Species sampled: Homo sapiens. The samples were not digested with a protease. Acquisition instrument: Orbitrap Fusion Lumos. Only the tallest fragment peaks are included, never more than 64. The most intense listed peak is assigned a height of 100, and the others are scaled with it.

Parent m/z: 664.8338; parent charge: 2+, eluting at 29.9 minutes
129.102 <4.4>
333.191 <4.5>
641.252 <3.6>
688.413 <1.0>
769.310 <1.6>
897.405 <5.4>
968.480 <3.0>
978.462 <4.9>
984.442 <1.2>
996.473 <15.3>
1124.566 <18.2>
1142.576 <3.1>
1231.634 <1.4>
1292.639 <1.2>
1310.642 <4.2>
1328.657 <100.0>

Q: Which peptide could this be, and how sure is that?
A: [Gln->pyro-Glu]-QEREDQKVKW
Probability correct: 0.99

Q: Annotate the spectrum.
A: 333.191 -> y2; 641.252 -> b5; 688.413 -> y5; 769.310 -> b6; 897.405 -> b7; 968.480 -> a8; 978.462 -> b8-H2O; 996.473 -> b8; 1124.566 -> b9; 1328.657 -> prec